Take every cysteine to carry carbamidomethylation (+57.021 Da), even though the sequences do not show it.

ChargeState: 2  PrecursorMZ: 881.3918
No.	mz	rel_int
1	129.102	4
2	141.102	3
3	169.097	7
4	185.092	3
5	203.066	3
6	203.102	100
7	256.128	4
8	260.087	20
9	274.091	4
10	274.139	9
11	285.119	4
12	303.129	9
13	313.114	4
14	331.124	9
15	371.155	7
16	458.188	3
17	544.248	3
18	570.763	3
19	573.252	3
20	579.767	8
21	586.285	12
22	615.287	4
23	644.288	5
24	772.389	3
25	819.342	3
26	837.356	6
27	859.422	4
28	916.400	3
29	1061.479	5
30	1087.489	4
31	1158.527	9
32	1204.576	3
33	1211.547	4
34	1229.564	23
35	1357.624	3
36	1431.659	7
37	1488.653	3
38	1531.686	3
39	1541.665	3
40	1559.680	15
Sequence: SDGAPASDSKPSSTEAAPS
Assignment confidence: 90%
Mods: none | Molecular formula: C70H112N20O33 | Calculated mass: 1760.7701 Da | Precursor mass error: -0.6 ppm | Share of listed intensity explained: 76% | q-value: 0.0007 | Protein match: Brain acid soluble protein 1 (BASP1, P80724) | Protein's organism: Bos taurus | Order not shown by the fragments: S1-D2, P5-K10, P11-A16, P18-S19
Assigned peaks:
| m/z | ion |
|---|---|
| 203.10 | y2 |
| 260.09 | b3 |
| 1559.68 | b17 |
| 586.29 | internal PASDSK |
| 331.12 | b4 |
| 303.13 | a4 |
| 1158.53 | y12-H2O |
| 274.14 | y3 |
| 579.77 | y12-H2O 2+ |
| 371.16 | internal PASD |
| 1431.66 | y15 |
| 169.10 | internal AP |
| 644.29 | y7-H2O |
| 313.11 | b4-H2O |
| 256.13 | y3-H2O |
| 1541.67 | b17-H2O |
| 1531.69 | a17 |
| 573.25 | internal PSSTEA |
| 1488.65 | b16 |
| 141.10 | internal AP-CO |
| 916.40 | b10 |
| 458.19 | internal PASDS |
| 203.07 | b2 |
| 185.09 | y2-H2O |

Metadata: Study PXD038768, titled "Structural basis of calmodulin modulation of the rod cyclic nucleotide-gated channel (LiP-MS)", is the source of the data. Species sampled: Bos taurus. Recorded for this sample: material: rod outer segment membranes. Protease for the digest: trypsin. Mass spectrometer Orbitrap Exploris 480, fragmentation HCD.